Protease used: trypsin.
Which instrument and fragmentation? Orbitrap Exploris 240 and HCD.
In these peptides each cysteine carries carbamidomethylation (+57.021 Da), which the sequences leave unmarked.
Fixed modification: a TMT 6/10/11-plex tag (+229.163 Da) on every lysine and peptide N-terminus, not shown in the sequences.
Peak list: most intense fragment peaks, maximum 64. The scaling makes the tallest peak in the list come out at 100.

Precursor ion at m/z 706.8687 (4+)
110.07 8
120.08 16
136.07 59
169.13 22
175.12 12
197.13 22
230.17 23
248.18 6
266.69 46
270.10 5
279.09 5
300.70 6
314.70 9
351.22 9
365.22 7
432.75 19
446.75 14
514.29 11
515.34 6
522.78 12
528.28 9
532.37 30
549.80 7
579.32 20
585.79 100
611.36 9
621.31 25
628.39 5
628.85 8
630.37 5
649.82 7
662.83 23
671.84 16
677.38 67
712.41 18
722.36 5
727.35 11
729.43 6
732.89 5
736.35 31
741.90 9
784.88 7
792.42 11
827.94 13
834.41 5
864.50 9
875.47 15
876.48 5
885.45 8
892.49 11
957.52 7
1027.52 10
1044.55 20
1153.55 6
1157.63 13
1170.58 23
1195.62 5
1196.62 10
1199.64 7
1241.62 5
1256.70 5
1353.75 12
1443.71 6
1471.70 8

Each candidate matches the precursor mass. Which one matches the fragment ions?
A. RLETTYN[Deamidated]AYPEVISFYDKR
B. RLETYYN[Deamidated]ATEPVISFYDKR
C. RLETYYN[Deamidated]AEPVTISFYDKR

Best fit: B
b and y ions matched: 18 for A, 32 for B and 23 for C.

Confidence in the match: confident, 99%
Fragment assignments: 175.12 = y1; 532.37 = y2; 266.69 = y2 2+; 957.52 = y5; 1044.55 = y6; 522.78 = y6 2+; 1157.63 = y7; 579.32 = y7 2+; 1256.70 = y8; 628.85 = y8 2+; 1353.75 = y9; 677.38 = y9 2+; 741.90 = y10 2+; 792.42 = y11 2+; 827.94 = y12 2+; 885.45 = y13 2+; 628.39 = b3; 314.70 = b3 2+; 729.43 = b4; 365.22 = b4 2+; 892.49 = b5; 446.75 = b5 2+; 528.28 = b6 2+; 1170.58 = b7; 585.79 = b7 2+; 1241.62 = b8; 621.31 = b8 2+; 671.84 = b9 2+; 1471.70 = b10; 736.35 = b10 2+; 784.88 = b11 2+; 834.41 = b12 2+; 515.34 = y2-NH3; 630.37 = y3-NH3; 1027.52 = y6-NH3; 732.89 = y10-H2O 2+; 611.36 = b3-NH3; 712.41 = b4-NH3; 875.47 = b5-NH3; 1153.55 = b7-NH3; 662.83 = b9-H2O 2+; 727.35 = b10-H2O 2+; 864.50 = a5; 1443.71 = a10; 169.13 = internal PV-CO; 197.13 = internal PV; 279.09 = internal YN[Deamidated]; 120.08 = Imm-F; 136.07 = Imm-Y; 230.17 = cleaved tag